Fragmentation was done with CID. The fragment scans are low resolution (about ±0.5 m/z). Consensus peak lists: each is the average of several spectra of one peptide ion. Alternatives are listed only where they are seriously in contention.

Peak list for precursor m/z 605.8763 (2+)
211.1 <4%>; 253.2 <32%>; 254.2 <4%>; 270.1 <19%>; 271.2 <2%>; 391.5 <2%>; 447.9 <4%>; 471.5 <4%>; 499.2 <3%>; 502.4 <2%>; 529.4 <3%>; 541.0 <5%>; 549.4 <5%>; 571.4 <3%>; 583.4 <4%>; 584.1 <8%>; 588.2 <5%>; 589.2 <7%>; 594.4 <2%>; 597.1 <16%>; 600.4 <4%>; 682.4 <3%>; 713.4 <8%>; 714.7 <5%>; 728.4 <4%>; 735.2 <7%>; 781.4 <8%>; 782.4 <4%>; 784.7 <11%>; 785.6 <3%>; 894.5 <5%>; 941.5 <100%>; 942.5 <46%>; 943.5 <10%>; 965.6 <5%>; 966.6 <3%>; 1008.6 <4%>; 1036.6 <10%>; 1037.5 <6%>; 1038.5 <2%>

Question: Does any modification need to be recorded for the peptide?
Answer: No, nothing to report.

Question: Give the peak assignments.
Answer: {"529.4": "y5+", "600.4": "y6+ +A", "713.4": "y7+ +I", "941.5": "y9+ +PM", "549.4": "y10++ +R", "270.1": "b2+ +IR", "682.4": "b6+", "781.4": "b7+ +V", "894.5": "b8+ +L", "965.6": "b9+ +A", "1036.6": "b10+ +A", "253.2": "b2-NH3+", "594.4": "b5-NH3+", "1008.6": "a10+", "597.1": "parent-H2O++", "782.4": "b7+ M+1", "942.5": "y9+ M+1", "966.6": "b9+ M+1", "1037.5": "b10+ M+1"}

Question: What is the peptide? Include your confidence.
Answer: IRPMIAVLAAR
P(correct): 0.99

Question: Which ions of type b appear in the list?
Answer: b2, b6, b7, b8, b9 and b10.

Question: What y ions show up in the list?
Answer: y5, y6, y7, y9 and y10.

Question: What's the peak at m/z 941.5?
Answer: m/z 941.5 is identified as y9+, representing the last 9 residues (PMIAVLAAR), charge 1+.